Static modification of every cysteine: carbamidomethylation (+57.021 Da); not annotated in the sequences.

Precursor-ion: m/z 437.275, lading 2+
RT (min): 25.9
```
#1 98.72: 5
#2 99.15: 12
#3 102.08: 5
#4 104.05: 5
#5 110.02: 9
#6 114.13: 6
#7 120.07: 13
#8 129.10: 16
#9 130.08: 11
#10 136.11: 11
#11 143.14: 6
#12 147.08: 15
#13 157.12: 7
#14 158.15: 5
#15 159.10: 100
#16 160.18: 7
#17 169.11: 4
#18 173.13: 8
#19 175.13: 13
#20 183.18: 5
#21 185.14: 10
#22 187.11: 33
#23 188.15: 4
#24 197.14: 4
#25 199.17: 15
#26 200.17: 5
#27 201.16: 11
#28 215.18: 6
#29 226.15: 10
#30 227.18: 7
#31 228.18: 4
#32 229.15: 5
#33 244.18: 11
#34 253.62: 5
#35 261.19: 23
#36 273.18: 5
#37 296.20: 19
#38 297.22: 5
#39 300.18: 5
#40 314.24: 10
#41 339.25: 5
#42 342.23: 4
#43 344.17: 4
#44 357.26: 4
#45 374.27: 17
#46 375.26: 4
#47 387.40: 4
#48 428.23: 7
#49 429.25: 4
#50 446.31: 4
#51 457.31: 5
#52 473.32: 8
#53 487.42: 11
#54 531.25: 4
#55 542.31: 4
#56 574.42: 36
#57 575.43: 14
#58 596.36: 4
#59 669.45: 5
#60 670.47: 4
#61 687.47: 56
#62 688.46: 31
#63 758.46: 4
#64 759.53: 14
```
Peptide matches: {"SVISLLNK": "99%"}
PTMs: none | Chemical formula: C39H72N10O12 | Monoisotopic mass: 872.5331 Da | Matched intensity: 54% | Cleavages seen: 6 of 7 | Species: Nitrosopumilus maritimus | Residues the ladder does not order: S1-V2
Fragment assignments:
a2	159.10
y6	687.47
y5	574.42
b2	187.11
y6 isotope	688.46
y2	261.19
y3	374.27
y1-H2O	129.10
y1	147.08
y5 isotope	575.43
y2-NH3 or y4^2	244.18
y4	487.42
y6-H2O	669.45
b3	300.18
b2-H2O	169.11
b4	387.40
y3-NH3	357.26
y3 isotope	375.26

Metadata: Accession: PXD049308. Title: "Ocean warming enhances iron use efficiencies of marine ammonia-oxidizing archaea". The sample was prepared from Nitrosopumilus maritimus SCM1. Experimental condition: strain: SCM1; material: whole cells; medium: trace metal clean medium with 1 mM ammonia. Digestion: trypsin. Data acquired on Orbitrap Fusion. Fragment tolerance: 0.5 m/z.